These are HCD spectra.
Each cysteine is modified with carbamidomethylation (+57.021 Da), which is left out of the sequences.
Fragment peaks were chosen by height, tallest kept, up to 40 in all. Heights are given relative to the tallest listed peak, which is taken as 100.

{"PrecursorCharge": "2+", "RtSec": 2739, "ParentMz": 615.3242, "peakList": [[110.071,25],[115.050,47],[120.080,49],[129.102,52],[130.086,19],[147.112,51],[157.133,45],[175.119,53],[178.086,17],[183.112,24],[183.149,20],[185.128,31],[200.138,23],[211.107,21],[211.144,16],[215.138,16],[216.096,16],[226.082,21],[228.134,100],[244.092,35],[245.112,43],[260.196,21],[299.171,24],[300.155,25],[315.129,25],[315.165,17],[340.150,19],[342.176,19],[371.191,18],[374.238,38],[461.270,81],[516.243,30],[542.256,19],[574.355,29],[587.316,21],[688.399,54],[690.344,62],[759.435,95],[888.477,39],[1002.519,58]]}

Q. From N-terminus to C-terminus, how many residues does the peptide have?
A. It has 11 residues.

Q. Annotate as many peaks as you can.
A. 147.112 (y1); 260.196 (y2); 374.238 (y3); 461.270 (y4); 574.355 (y5); 688.399 (y6); 759.435 (y7); 888.477 (y8); 1002.519 (y9); 115.050 (b1); 228.134 (b2); 342.176 (b3); 542.256 (b5); 129.102 (y1-H2O); 130.086 (y1-NH3); 200.138 (a2); 216.096 (int NE-CO); 226.082 (int NE-H2O); 244.092 (int NE); 299.171 (int ANL); 315.129 (int NEA); 315.165 (int NLS)

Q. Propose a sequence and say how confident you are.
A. [+43.0058]-ALNEANLSNLK 0.99

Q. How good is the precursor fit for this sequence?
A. From the calculated m/z, 615.3279, an error of -5.9 ppm follows.